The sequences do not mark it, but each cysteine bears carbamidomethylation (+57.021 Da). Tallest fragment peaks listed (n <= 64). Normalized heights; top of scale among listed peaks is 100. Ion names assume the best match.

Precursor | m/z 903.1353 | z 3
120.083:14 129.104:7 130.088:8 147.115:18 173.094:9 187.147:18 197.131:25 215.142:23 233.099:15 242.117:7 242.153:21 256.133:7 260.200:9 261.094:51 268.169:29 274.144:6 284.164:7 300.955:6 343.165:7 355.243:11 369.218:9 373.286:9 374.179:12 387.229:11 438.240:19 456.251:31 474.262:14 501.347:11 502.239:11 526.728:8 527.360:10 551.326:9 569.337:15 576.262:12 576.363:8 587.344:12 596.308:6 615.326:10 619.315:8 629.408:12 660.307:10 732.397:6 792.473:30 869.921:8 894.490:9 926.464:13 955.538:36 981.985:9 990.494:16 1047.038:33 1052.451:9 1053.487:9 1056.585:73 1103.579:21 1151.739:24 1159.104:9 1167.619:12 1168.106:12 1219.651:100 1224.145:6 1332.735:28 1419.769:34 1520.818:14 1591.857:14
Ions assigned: y1 = 147.115, y5 = 596.308, y15++ = 869.921, y16++ = 926.464, y17++ = 990.494, y18++ = 1047.038, y19++ = 1103.579, y20++ = 1167.619, y21++ = 1224.145, b2 = 261.094, b3 = 374.179, b4 = 502.239, b5 = 615.326, y1-H2O = 129.104, y1-NH3 = 130.088, y17-NH3++ = 981.985, y20-NH3++ = 1159.104, a2 = 233.099, internal-EVN = 343.165
Possible peptides:
  MEIQLLQIDAELEKEVNDSYQAK: 0.90
Precursor error: +15.4 ppm
Share of listed intensity explained: 26%
Cleavages seen: 9 of 22
Observed mass: 2706.384 Da
Probable second peptide in the scan: ITATSLYTYYQQLIK [z=2] - b2 = 215.142, y2 = 260.200, y3 = 373.286, b4 = 387.229, b5 = 474.262, y4 = 501.347, b6 = 587.344, y5 = 629.408, y6 = 792.473, y7 = 955.538, y8 = 1056.585, y9 = 1219.651, y10 = 1332.735, y11 = 1419.769, y12 = 1520.818, y13 = 1591.857

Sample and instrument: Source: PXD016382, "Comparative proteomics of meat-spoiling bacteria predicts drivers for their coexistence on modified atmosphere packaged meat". The sample: material: bacterial cells; medium: meat simulation medium; time: exponential growth phase. Proteins were subjected to digestion with trypsin. Instrument: Q Exactive HF-X, HCD.